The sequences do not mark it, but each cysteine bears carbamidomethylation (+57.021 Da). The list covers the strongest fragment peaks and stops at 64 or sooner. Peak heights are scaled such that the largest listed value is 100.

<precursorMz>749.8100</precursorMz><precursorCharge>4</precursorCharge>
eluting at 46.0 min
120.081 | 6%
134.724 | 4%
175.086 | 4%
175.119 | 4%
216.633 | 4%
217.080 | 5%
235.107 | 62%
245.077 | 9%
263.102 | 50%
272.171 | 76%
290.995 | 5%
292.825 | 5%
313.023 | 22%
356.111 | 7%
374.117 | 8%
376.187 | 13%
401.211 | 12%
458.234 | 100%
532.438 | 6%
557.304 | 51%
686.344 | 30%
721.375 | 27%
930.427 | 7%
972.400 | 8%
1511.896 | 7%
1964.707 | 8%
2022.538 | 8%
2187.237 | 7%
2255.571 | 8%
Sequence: DFLSGPDYDHVTGSDSEDEDEEVGEPR (very likely)
Error: -0.2 ppm | Bonds covered: 9 of 26 | Species: Homo sapiens | Residues the ladder does not order: D1-F2, S4-E19, D20-E21
Assigned peaks:
ion	m/z
imm(F)	120.08
y1	175.12
internal SE	217.08
a2	235.11
internal ED	245.08
b2	263.10
y2	272.17
internal EDE-H2O	356.11
internal EDE	374.12
b3	376.19
y3	401.21
y4	458.23
y5	557.30
y6	686.34
y8	930.43

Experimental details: The sample derives from Homo sapiens. Proteolysis was carried out with trypsin. Ions fragmented via HCD.